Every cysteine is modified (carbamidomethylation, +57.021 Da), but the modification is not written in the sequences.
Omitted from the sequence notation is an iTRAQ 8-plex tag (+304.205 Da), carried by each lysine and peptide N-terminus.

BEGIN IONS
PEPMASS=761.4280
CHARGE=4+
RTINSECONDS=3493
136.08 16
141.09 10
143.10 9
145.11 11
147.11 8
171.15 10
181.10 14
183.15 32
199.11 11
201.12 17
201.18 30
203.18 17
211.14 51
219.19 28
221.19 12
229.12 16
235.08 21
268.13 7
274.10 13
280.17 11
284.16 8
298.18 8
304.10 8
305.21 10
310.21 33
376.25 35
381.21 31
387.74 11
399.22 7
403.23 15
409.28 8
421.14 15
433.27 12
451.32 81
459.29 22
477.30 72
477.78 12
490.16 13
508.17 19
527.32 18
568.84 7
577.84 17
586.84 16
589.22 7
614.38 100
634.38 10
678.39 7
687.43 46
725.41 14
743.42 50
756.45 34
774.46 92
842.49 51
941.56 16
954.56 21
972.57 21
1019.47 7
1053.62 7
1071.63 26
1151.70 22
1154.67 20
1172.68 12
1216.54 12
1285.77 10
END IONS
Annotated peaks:
136.08,imm(Y)
181.10,int(TP-H2O)
183.15,int(PL-CO)
199.11,int(TP)
201.12,int(LS)
211.14,int(PL)
229.12,int(VE)
235.08,int(SM(ox))
274.10,int(SAD)
280.17,int(PLS-H2O)
298.18,int(PLS)
305.21,whole tag
310.21,int(VPL)
376.25,b1
399.22,int(TPLS)
409.28,int(VPLV)
421.14,int(M(ox)SAD)
451.32,y1
459.29,b2-H2O
477.30,b2
614.38,y2
687.43,b4
725.41,y3-H2O
743.42,y3
756.45,b5-H2O
774.46,b5
842.49,y4
941.56,y5
954.56,b7-H2O
972.57,b7
1053.62,b8-H2O
1071.63,b8
1151.70,y7
1154.67,b9-H2O
1172.68,b9
1285.77,b10
Candidates:
1. ATPLSPTVTLSM(ox)SADVPLVVEYK [99%]
Mods: oxidation on M12 | Formula: C123[13C]14H228N30[15N]2O42S | Monoisotopic mass: 3041.6820 Da | Mass error: +0.3 ppm | Share of listed intensity explained: 74% | Cleavages seen: 14 of 22 | From protein: Proliferating cell nuclear antigen (Pcna, P04961) | Location: 218-240

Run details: The biological material was derived from Rattus rattus. Conditions of this sample: material: INS-1E insulinoma cells; strain: INS-1E. The digestion used trypsin. MS instrument: LTQ Orbitrap Velos | fragmentation: HCD.